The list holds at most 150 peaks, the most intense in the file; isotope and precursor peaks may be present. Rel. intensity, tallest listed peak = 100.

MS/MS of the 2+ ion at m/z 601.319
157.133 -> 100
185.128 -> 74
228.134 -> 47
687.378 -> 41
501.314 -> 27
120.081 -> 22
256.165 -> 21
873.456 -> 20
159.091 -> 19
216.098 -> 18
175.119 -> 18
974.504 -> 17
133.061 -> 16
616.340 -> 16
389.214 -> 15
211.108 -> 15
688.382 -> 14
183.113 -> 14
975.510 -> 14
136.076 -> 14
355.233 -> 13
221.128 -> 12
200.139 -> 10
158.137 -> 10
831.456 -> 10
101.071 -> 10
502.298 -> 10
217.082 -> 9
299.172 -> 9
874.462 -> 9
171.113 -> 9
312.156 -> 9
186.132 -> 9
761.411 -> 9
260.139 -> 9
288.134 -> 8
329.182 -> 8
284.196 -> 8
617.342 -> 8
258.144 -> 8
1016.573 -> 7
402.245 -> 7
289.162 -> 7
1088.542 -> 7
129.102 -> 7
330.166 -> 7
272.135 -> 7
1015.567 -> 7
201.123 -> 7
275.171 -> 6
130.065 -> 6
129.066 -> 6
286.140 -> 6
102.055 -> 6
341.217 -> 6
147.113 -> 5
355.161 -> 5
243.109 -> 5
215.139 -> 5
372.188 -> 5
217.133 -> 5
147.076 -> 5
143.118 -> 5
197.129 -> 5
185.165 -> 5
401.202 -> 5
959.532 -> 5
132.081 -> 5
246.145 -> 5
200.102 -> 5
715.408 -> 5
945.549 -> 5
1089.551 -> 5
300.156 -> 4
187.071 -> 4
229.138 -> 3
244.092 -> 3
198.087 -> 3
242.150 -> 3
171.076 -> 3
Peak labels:
* 159.091 = immonium W
* 175.119 = y1
* 200.139 = a2
* 211.108 = b2-NH3
* 228.134 = b2
* 229.138 = b2 isotope
* 272.135 = y2-NH3
* 286.140 = int ADV
* 289.162 = y2
* 312.156 = b3-NH3
* 329.182 = b3
* 402.245 = y3
* 501.314 = y4
* 616.340 = y5
* 617.342 = y5 isotope
* 687.378 = y6
* 688.382 = y6 isotope
* 873.456 = y7
* 874.462 = y7 isotope
* 974.504 = y8
* 975.510 = y8 isotope
* 1088.542 = y9
* 1089.551 = y9 isotope
Proposed peptide: INTWADVLNR
Estimated probability: 0.99
Molecular formula: C53H84N16O16; Monoisotopic mass: 1200.6251 Da; Intensity explained: 36%; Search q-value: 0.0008; Termini: one end was not made by the enzyme

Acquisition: The sample under study is from Synechococcus elongatus PCC 7942 = FACHB-805. Isolated thylakoid membranes digested in-solution with trypsin (Rapigest, ammonium bicarbonate), C18 StageTip desalting; nanoLC-MS/MS on a Q Exactive in data-dependent top-10 mode; label-free quantification in Progenesis QI. Sample details: strain: PCC 7942; material: isolated thylakoid membranes; genotype: wild type; medium: BG11; treatment: growth light (40 µmol photons m-2 s-1); time: 14 days. The proteins underwent trypsin digestion. MS/MS acquired on Q Exactive.